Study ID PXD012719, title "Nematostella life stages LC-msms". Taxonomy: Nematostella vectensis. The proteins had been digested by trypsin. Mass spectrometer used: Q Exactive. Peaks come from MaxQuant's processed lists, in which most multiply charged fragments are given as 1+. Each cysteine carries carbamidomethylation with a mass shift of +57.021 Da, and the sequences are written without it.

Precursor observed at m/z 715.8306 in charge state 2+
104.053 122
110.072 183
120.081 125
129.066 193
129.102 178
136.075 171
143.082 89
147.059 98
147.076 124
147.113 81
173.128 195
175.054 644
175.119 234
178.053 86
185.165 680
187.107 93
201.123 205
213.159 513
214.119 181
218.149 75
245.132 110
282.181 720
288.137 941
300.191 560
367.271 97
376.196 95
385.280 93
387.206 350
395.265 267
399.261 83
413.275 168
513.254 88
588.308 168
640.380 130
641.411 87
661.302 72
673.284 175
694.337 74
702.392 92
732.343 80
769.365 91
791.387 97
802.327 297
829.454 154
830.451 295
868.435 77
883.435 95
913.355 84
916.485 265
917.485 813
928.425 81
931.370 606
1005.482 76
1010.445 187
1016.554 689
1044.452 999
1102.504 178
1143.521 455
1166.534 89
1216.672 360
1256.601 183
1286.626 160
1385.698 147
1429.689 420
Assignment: [Carbamyl]-MLVIEECHNSR (75%) or anything else (25%)
Fragment ions:
* 175.119 = y1 +R
* 376.196 = y3 +NS
* 513.254 = y4 +H
* 673.284 = y5 +C
* 802.327 = y6 +E
* 931.370 = y7 +E
* 1044.452 = y8 +I
* 1143.521 = y9 +V
* 1256.601 = y10 +L
* 175.054 = b1 +[Carbamyl]-M
* 288.137 = b2 +L
* 387.206 = b3 +V
* 913.355 = y7-H2O
* 147.059 = a1
* 104.053 = M immonium
* 110.072 = H immonium